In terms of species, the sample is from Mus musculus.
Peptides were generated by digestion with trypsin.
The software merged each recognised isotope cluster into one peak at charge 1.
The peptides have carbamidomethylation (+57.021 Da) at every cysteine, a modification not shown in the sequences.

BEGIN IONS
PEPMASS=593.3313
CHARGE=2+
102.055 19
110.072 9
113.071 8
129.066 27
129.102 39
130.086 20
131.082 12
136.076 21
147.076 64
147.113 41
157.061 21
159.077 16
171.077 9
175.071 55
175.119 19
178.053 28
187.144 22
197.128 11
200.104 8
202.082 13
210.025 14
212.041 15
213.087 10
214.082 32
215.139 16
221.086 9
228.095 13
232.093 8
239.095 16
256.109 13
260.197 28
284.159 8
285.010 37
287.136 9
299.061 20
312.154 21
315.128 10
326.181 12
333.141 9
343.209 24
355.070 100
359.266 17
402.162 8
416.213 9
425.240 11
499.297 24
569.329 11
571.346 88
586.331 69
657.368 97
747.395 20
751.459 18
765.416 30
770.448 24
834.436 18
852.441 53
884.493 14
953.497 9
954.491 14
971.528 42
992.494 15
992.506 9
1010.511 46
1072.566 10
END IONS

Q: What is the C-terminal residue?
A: Arginine, symbol R.

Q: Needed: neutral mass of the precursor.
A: Mass (neutral) 1184.648 Da, computed as (m/z − 1.00728) × 2.

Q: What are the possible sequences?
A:
  LTSNLASGVPAR - near certain

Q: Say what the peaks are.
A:
175.12  y1
343.21  y3
499.30  y5
586.33  y6
657.37  y7
770.45  y8
884.49  y9
971.53  y10
1072.57  y11
215.14  b2
416.21  b4
326.18  y3-NH3
954.49  y10-NH3
197.13  b2-H2O
284.16  b3-H2O
187.14  a2